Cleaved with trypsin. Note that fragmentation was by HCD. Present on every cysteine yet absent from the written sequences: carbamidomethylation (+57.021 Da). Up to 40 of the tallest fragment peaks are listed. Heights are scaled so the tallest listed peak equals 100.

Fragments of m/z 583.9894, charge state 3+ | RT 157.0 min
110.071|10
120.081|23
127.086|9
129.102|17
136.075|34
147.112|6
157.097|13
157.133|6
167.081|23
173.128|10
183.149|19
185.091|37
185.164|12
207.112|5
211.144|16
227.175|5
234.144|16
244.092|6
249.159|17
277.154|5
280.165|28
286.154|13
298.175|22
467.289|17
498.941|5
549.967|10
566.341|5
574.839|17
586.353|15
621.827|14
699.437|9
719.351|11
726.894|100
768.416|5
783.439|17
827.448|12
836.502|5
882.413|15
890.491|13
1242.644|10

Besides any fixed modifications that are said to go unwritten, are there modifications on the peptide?
No modifications to list.

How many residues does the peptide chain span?
It contains 17 residues.

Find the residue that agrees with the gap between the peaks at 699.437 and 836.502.
Between the peaks lies a gap of 137.065, matching histidine (H), for which the residue mass is 137.059.

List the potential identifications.
PSLPLSSTMHLGPVVSK
Probability correct: 99%

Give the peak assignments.
m/z 147.112: y1
m/z 234.144: y2
m/z 586.353: y6
m/z 699.437: y7
m/z 836.502: y8
m/z 1242.644: y12
m/z 621.827: y12++
m/z 726.894: y14++
m/z 185.091: b2
m/z 298.175: b3
m/z 129.102: y1-H2O
m/z 167.081: b2-H2O
m/z 280.165: b3-H2O
m/z 157.097: a2
m/z 183.149: LP-CO internal
m/z 211.144: LP internal
m/z 110.071: imm. H

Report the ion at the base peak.
m/z: 726.894 | Ion: y14++ | Description: the last 14 residues (PLSSTMHLGPVVSK), charge 2+

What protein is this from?
Retinoic acid-induced protein 1 (RAI1, Q7Z5J4), residues 1662 to 1678.